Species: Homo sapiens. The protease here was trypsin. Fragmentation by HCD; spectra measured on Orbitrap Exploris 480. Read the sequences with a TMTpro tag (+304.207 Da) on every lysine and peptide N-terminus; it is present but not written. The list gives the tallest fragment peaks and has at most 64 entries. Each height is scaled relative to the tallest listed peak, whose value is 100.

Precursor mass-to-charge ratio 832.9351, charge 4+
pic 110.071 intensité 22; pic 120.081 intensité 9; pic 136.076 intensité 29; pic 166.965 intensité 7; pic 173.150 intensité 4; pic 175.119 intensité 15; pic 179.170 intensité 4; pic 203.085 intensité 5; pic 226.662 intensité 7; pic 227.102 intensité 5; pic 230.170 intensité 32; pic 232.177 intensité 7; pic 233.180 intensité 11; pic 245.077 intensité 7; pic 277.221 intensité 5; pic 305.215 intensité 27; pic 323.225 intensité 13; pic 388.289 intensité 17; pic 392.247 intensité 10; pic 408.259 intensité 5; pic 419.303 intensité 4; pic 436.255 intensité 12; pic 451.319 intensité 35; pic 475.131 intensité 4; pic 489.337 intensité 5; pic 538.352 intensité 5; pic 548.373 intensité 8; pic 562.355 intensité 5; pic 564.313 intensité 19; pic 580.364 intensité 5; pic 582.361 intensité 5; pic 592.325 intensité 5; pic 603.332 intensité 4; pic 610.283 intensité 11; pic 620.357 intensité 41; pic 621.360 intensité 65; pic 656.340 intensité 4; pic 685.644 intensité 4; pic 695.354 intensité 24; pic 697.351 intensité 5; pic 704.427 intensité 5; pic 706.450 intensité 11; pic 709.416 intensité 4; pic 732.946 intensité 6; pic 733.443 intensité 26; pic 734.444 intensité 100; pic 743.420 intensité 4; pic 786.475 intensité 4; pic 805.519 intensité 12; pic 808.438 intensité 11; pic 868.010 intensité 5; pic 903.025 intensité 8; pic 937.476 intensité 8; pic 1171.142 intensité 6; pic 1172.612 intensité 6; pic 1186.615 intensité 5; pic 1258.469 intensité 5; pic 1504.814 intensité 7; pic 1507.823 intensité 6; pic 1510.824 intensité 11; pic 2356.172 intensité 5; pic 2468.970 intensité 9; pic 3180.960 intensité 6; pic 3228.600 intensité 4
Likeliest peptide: MQMLEDEDDLAYAETEKKTR [0.90]
Formula: C124[13C]21H237N29[15N]6O48S2
Precursor mass error: -1.1 ppm
Explained intensity: 20%
Organism: Homo sapiens
Observed mass: 3327.711 Da
Peak identities:
136.076 immonium Y
175.119 y1
305.215 whole tag
408.259 a1
436.255 b1
564.313 b2
695.354 b3
808.438 b4
903.025 y10^2+
937.476 b5